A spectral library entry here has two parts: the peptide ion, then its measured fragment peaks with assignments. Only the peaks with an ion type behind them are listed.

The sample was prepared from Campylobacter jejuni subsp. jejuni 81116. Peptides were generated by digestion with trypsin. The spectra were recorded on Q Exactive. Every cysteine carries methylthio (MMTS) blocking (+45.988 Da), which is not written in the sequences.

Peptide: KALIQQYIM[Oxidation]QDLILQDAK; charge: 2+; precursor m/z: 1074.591
129.102: 999 = y1-H2O
136.076: 272 = imm Y
147.113: 337 = y1
201.124: 116 = y2-NH3
218.150: 351 = y2
333.179: 239 = y3
357.178: 169 = internal QDL
391.131: 159 = internal M[Oxidation]QD
398.315: 188 = a4
426.305: 318 = b4
428.215: 184 = internal LQDA
444.209: 129 = y4-NH3
461.236: 300 = y4
504.216: 103 = internal IM[Oxidation]QD
574.319: 594 = y5
666.349: 158 = b11-NH3 2+
674.853: 160 = b11 2+
800.486: 164 = y7
845.502: 200 = b7
958.570: 229 = b8
1066.078: 323 = precursor-NH3 2+
1126.611: 194 = y10-CH4SO
1348.686: 193 = b11
Match confidence: 85%
Alternative assignments: KALLQQYIM[Oxidation]QDLILQDAK - 10%

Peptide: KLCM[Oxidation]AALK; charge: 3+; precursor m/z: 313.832
129.101: 999 = y1-H2O
130.085: 519 = y1-NH3
147.113: 592 = y1
225.158: 106 = b2-NH3
242.185: 83 = b2
260.196: 249 = y2
331.233: 151 = y3
363.188: 29 = a3
374.161: 97 = b3-NH3
391.184: 171 = b3
402.268: 168 = y4
474.221: 135 = b4-CH4SO
Match confidence: 99%

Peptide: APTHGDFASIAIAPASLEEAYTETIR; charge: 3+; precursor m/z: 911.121
102.055: 46 = imm E
110.071: 129 = imm H
120.080: 115 = imm F
136.076: 462 = imm Y
141.101: 135 = a2
175.119: 161 = y1
238.118: 143 = internal PAS-H2O
256.129: 178 = internal PAS
389.250: 81 = y3
433.694: 66 = b9-H2O 2+
442.701: 64 = b9 2+
490.235: 173 = b10-H2O 2+
499.241: 195 = b10 2+
518.298: 45 = y4
525.754: 52 = b11-H2O 2+
534.759: 250 = b11 2+
619.341: 130 = y5
726.318: 85 = b7
731.363: 68 = y13-H2O 2+
740.367: 175 = y13 2+
782.403: 220 = y6
797.359: 89 = b8
853.441: 230 = y7
866.376: 246 = b9-H2O
884.388: 284 = b9
969.474: 40 = a10
979.462: 125 = b10-H2O
982.482: 297 = y8
997.472: 201 = b10
1050.495: 65 = b11-H2O
1068.511: 576 = b11
1093.511: 55 = y9-H2O
1111.527: 433 = y9
1181.592: 213 = b12
1224.614: 180 = y10
1252.629: 340 = b13
1311.643: 267 = y11
1330.649: 114 = y25 2+
1382.673: 137 = y12
1461.711: 76 = y13-H2O
1479.733: 999 = y13
1550.759: 155 = y14
Match confidence: 99%

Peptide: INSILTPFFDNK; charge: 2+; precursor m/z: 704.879
120.081: 979 = imm F
228.135: 612 = b2
244.132: 436 = y2-NH3
297.155: 642 = b3-H2O
315.166: 709 = b3
376.183: 217 = y3
392.195: 104 = internal PFF
507.224: 334 = internal PFFD
523.251: 362 = y4
670.318: 157 = y5
767.372: 999 = y6
850.405: 115 = y7-H2O
868.424: 647 = y7
981.504: 394 = y8
Match confidence: 99%

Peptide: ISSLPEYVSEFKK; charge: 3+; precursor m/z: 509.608
102.055: 165 = imm E
120.081: 337 = imm F
129.100: 999 = y1-H2O
136.076: 735 = imm Y
173.128: 537 = a2
199.108: 414 = internal PE-CO
227.102: 548 = internal PE
263.139: 38 = internal YV
270.145: 263 = b3-H2O
288.154: 43 = b3
298.140: 46 = internal VSE-H2O
316.150: 35 = internal VSE
340.187: 38 = internal LPE
364.151: 47 = internal SEF
383.231: 58 = b4-H2O
390.166: 299 = internal PEY
422.274: 188 = y3
563.793: 583 = y9 2+
620.332: 38 = y10 2+
638.350: 380 = y5
705.308: 58 = internal PEYVSE
737.420: 214 = y6
900.481: 389 = y7
1029.527: 230 = y8
1126.575: 559 = y9
Match confidence: 99%

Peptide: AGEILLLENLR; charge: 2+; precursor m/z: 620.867
102.055: 381 = imm E
112.088: 22 = imm R-NH3
175.119: 262 = y1
258.110: 663 = b3
288.202: 60 = y2
300.156: 105 = internal GEI
343.198: 176 = a4
357.176: 65 = internal LEN
371.192: 220 = b4
385.219: 52 = y3-NH3
402.246: 207 = y3
456.279: 87 = a5
470.260: 35 = internal LLEN
484.276: 104 = b5
531.289: 279 = y4
644.373: 650 = y5
757.457: 999 = y6
870.538: 894 = y7
983.623: 198 = y8
Match confidence: 99%